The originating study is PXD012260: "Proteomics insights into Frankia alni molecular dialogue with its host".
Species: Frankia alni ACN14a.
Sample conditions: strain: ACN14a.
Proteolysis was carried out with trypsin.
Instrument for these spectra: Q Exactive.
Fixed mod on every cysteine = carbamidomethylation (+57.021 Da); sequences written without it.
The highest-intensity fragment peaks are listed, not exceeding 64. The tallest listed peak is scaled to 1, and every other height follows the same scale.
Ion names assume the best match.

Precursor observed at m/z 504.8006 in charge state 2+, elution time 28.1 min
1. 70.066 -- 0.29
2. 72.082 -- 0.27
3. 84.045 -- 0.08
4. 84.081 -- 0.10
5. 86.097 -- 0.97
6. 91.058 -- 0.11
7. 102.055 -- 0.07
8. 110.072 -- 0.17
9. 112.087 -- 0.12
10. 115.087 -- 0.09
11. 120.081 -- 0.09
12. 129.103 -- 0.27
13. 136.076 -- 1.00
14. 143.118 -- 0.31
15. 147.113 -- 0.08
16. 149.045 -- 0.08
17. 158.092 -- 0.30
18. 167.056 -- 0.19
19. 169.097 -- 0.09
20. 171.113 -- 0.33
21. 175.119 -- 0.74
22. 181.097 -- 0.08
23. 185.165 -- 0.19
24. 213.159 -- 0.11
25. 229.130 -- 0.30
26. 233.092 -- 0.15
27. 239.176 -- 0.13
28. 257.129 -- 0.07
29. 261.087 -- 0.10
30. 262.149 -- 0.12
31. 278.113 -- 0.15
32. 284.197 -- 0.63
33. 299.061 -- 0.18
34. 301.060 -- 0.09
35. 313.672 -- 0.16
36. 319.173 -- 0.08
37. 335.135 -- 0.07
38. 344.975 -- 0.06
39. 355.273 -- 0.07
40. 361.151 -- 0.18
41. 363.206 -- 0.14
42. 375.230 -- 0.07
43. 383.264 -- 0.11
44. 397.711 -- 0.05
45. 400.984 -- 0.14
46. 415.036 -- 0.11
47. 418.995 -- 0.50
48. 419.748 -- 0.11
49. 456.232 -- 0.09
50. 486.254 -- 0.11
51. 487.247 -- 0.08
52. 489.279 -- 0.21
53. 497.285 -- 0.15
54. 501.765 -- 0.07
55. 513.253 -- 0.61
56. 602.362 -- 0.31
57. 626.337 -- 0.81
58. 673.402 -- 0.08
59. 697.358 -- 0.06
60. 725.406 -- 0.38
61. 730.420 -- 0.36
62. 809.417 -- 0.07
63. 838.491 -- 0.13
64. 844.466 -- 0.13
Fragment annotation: y_1+ +R (175.119), y_2+ +S (262.149), y_3+ +G (319.173), y_4+ +H (456.232), y_5+ +G (513.253), y_5++ (257.129), y_6+ +I (626.337), y_6++ (313.672), y_7+ +V (725.406), y_7++ (363.206), y_8+ +L (838.491), y_8++ (419.748), b_2+ +GL (171.113), b_3+ +L (284.197), b_4+ +V (383.264), y_1-NH3+ (158.092), a_2+ (143.118), a_4+ (355.273), internal LV-CO (185.165), internal LV (213.159), immonium V (72.082), immonium L/I (86.097), immonium H (110.072), immonium R-NH3 (112.087)
Putative IDs:
1. GLLVIGHGSR (confident)
Error: -1.0 ppm; Share of listed intensity explained: 52%; Cleavages seen: 8 of 9; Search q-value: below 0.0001; Neutral mass: 1007.587 Da; Order taken from the database: G1-L2
Further peaks fit a co-eluting peptide: YNGALNISR [z=2] - b_2+ (278.113), b_3+ (335.135), y_4+ (489.279), y_5+ (602.362), y_6+ (673.402), y_7+ (730.420), y_8+ (844.466)